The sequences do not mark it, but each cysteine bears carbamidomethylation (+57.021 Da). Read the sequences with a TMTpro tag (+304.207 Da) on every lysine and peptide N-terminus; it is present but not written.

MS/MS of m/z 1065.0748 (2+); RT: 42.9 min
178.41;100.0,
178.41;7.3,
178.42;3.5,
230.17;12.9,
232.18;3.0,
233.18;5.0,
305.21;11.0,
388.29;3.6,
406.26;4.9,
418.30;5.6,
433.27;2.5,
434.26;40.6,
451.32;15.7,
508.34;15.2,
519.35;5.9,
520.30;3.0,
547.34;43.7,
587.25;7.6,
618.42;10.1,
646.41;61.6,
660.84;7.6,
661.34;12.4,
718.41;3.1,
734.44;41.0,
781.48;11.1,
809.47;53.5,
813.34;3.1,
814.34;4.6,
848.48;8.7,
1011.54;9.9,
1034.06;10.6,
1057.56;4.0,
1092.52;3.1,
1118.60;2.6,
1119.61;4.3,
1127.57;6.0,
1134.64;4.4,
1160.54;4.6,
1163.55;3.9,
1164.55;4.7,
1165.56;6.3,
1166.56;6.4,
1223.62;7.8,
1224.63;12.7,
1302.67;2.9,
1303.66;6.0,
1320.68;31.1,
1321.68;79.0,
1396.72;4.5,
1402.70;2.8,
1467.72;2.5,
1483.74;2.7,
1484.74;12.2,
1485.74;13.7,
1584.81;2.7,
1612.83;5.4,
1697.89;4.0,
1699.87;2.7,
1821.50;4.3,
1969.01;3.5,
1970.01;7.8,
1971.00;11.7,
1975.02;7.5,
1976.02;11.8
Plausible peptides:
  ELVYPPDYNPEGK, 0.99
Mods: only the fixed ones | Formula: C86[13C]14H151N17[15N]4O29 | Calculated monoisotopic mass: 2128.1338 Da | Mass error: +0.6 ppm | Bonds covered: 10 of 12 | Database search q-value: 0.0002 | From protein: X-ray repair cross-complementing protein 6 (XRCC6, P12956) | Residues: 527-539 | Precursor neutral mass: 2128.135 Da | Residues whose order the peaks leave open: P6-D7, P10-E11
Ion assignments: tag ion = 305.21 | a1 = 406.26 | b1 = 434.26 | y1 = 451.32 | y2 = 508.34 | a2 = 519.35 | b2 = 547.34 | internal-PPDYN = 587.25 | a3 = 618.42 | b3 = 646.41 | y9 2+ = 660.84 | y4 = 734.44 | a4 = 781.48 | b4 = 809.47 | y5 = 848.48 | y6 = 1011.54 | b7 = 1118.60 | y8 = 1223.62 | y9-H2O = 1302.67 | y9 = 1320.68 | y10 = 1483.74

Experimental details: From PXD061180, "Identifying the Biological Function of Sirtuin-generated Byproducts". Sample organism: Homo sapiens. Conditions of this sample: strain: HCT116; material: cell lysate; extract: soluble fraction after 48-58 °C heat gradient; multiplexed treatments: water control, O-acetyl-ADP-ribose, ADP-ribose, nicotinamide, NAD, AMP (1 mM each). The proteins underwent trypsin digestion. How were the spectra acquired? On Orbitrap Fusion Lumos, using HCD.